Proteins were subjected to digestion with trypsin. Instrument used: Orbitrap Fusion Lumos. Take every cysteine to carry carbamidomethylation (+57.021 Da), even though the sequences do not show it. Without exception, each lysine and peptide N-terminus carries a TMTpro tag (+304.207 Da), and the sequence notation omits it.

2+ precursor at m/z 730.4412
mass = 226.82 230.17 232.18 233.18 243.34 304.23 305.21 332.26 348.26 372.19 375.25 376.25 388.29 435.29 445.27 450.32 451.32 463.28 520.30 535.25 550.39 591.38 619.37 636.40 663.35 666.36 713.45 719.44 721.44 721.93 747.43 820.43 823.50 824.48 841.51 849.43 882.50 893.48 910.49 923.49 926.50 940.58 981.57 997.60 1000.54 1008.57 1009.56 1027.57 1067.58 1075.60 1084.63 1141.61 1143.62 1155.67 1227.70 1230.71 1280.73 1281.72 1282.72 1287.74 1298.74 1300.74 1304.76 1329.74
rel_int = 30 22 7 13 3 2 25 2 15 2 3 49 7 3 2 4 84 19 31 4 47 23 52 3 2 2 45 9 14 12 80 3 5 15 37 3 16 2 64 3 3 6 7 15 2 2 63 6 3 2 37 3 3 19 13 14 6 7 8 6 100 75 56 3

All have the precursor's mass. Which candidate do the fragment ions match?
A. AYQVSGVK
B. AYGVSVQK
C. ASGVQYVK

ASGVQYVK, option C.

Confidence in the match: 99%
Peak assignments: [(305.21, "whole tag"), (348.26, "a1"), (372.19, "int SGVQ"), (376.25, "b1"), (435.29, "a2"), (445.27, "b2-H2O"), (451.32, "y1"), (463.28, "b2"), (520.30, "b3"), (550.39, "y2"), (591.38, "a4"), (619.37, "b4"), (713.45, "y3"), (719.44, "a5"), (721.44, "parent-H2O(2+)"), (721.93, "parent-NH3(2+)"), (747.43, "b5"), (823.50, "y4-H2O"), (824.48, "y4-NH3"), (841.51, "y4"), (882.50, "a6"), (893.48, "b6-NH3"), (910.49, "b6"), (940.58, "y5"), (981.57, "a7"), (997.60, "y6"), (1009.56, "b7"), (1084.63, "y7")]